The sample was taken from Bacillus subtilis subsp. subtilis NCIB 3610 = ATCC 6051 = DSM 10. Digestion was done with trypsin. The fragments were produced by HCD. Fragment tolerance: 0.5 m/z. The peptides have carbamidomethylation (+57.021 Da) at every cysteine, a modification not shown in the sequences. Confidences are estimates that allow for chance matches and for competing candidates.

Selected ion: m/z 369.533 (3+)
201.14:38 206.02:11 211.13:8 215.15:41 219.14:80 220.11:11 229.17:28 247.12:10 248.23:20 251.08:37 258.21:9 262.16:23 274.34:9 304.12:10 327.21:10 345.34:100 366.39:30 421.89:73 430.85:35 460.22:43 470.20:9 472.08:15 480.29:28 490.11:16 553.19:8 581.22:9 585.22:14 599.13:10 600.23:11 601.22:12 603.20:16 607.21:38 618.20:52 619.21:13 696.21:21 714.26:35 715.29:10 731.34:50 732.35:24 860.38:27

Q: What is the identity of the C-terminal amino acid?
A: That is lysine (K).

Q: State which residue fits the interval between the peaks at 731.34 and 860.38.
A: Difference 129.04, in line with glutamate (E) (residue mass 129.04).

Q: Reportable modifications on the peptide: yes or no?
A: Negative.

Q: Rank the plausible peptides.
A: FVELAREDK (99%)

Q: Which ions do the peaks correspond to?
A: 262.16 y2, 274.34 y4++, 618.20 y5, 731.34 y6, 366.39 y6++, 860.38 y7, 430.85 y7++, 480.29 y8++, 247.12 b2, 229.17 b2-H2O, 219.14 a2, 619.21 y5 iso1, 732.35 y6 iso1

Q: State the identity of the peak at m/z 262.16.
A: The signal at m/z 262.16 is annotated y2: the last 2 residues (DK), charge 1+.

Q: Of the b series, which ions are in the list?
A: b2.

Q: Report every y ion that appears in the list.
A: y2, y4, y5, y6, y7 and y8.

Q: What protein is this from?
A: Ribonucleoside-diphosphate reductase subunit alpha (nrdE, P50620), residues 288 to 296.